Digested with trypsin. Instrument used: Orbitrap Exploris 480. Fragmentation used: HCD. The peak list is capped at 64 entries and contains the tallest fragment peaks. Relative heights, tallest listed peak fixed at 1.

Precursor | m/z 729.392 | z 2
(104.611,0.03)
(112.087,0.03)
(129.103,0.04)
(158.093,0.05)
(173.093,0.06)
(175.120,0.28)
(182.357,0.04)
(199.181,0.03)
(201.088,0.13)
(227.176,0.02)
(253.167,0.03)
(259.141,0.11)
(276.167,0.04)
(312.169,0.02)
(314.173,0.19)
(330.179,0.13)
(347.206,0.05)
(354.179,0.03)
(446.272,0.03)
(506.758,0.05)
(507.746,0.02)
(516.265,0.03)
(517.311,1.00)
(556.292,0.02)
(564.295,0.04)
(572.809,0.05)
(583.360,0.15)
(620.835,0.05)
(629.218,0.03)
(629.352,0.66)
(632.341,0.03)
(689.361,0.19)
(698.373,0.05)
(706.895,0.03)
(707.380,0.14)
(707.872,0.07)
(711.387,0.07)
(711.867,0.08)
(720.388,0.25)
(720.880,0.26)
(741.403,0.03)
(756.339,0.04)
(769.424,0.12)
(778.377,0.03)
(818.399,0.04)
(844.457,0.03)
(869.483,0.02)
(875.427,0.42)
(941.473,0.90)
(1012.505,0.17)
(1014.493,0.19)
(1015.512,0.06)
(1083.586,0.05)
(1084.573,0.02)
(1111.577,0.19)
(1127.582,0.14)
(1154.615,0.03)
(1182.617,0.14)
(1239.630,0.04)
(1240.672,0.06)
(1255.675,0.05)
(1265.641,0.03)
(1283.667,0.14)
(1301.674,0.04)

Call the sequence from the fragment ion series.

Precursor m/z = 729.392, charge = 2+, neutral mass = 1456.769 Da.

Reading from the C-terminal end, the y series starts at water plus a proton (19.018):
y1 175.120: +156.102 = R
y2 276.167: +101.047 = T
y3 347.206: +71.039 = A
y4 446.272: +99.066 = V
y5 517.311: +71.039 = A
y6 632.341: +115.030 = D
y7 689.361: +57.020 = G
y8 818.399: +129.038 = E
y9 875.427: +57.028 = G
From: last y ion; to: whole peptide (MH+); difference: 582.35 = an unread stretch

Reading from the N-terminal end, the b series starts at a proton (1.007):
b2 201.088: +200.081 = a mass that would fit A + E, or C + P
b3 314.173: +113.085 = L/I
b5 583.360: +269.187 = a mass that would fit L/I + R
b(n) 769.424: +186.064 = a mass that would fit W, or A + D, or E + G
b(n) 941.473: +172.049 = a mass that would fit D + G
b(n) 1012.505: +71.032 = A
b(n) 1111.577: +99.072 = V
b(n) 1182.617: +71.040 = A
b(n) 1283.667: +101.050 = T
Last b ion to MH+ minus water: 156.10 = R

From these steps alone: [200.081]L[269.187]GEGDAVATR. Mass does not tell L from I, so L stands for either.

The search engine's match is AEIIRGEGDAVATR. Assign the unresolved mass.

AE weighs 200.080, for the gap of 200.081.
IR weighs 269.185, for the gap of 269.187.
Total: 1456.763 Da calculated, 1456.769 Da from the precursor.

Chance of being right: 99%
Ions assigned: y1 +R at 175.120; y2 +T at 276.167; y3 +A at 347.206; y4 +V at 446.272; y5 +A at 517.311; y6 +D at 632.341; y7 +G at 689.361; y8 +E at 818.399; y9 +G at 875.427; y10++ +R at 516.265; y11++ +I at 572.809; y12++ +I at 629.352; b2 +AE at 201.088; b3 +I at 314.173; b5 +IR at 583.360; b7 +GE at 769.424; b9 +GD at 941.473; b10 +A at 1012.505; b10++ at 506.758; b11 +V at 1111.577; b11++ at 556.292; b12 +A at 1182.617; b13 +T at 1283.667; y1-NH3 at 158.093; y2-NH3 at 259.141; y3-NH3 at 330.179; y10-NH3 at 1014.493; y11-NH3 at 1127.582; y11-NH3++ at 564.295; y12-NH3 at 1240.672; y12-NH3++ at 620.835; a2 at 173.093; a11 at 1083.586; a12 at 1154.615; a13 at 1255.675; prec-H2O++ at 720.388; prec-NH3++ at 720.880; int. II-CO at 199.181; int. II at 227.176; Imm-R-NH3 at 112.087